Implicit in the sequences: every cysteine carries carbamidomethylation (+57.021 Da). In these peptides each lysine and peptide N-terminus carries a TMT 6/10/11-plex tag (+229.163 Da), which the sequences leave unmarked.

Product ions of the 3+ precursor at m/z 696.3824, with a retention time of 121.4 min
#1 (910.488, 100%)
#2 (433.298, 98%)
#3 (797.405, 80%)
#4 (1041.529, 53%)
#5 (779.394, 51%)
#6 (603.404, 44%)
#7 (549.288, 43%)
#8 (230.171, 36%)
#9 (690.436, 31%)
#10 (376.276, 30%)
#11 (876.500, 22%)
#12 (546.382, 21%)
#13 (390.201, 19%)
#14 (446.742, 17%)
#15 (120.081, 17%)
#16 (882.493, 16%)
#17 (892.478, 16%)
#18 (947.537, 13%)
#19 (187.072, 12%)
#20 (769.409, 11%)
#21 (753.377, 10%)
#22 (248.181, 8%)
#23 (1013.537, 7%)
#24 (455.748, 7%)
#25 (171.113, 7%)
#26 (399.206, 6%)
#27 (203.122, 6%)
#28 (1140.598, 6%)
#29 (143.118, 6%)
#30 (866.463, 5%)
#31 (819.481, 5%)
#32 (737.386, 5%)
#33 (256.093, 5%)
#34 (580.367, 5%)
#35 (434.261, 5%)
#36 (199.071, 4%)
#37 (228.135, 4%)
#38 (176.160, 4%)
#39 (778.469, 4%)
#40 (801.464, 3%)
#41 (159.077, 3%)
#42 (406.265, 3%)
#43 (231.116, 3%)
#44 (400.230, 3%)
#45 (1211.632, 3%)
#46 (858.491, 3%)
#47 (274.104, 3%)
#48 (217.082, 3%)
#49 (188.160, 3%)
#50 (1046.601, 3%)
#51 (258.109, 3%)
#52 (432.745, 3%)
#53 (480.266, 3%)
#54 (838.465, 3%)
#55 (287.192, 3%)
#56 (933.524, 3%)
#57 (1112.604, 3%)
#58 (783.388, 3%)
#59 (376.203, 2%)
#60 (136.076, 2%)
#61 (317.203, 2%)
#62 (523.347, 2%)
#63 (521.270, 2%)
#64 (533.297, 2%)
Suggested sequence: GFDFTLMVAGESGLGK
Conf.: 99%
Modifications: only the fixed ones | Theoretical neutral mass: 2086.1175 Da | Precursor error: +3.8 ppm | Share of listed intensity explained: 86% | Measured neutral mass: 2086.125 Da
Explained peaks:
  120.081 immonium F
  143.118 int. VA-CO
  159.077 int. GE-CO
  171.113 int. VA
  187.072 int. GE
  199.071 int. ES-H2O
  203.122 int. MV-CO
  217.082 int. ES
  228.135 int. VAG
  230.171 whole tag
  231.116 int. MV
  256.093 int. GES-H2O
  258.109 int. AGE
  274.104 int. GES
  287.192 b1
  376.276 y1
  406.265 a2
  433.298 y2
  434.261 b2
  546.382 y3
  549.288 b3
  603.404 y4
  690.436 y5
  769.409 a5
  779.394 b5-H2O
  797.405 b5
  801.464 y6-H2O
  819.481 y6
  858.491 y7-H2O
  876.500 y7
  882.493 a6
  892.478 b6-H2O
  910.488 b6
  947.537 y8
  1013.537 a7
  1041.529 b7
  1046.601 y9
  1112.604 a8
  1140.598 b8
  1211.632 b9

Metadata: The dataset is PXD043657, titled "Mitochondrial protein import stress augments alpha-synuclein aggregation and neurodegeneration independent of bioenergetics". Derived from Mus musculus. Recorded for this sample: material: spinal cord, Triton X-100 insoluble fraction; extract: 0.5% Triton X-100 insoluble fraction. Peptides were generated by digestion with trypsin. The instrument used was Orbitrap Fusion Lumos.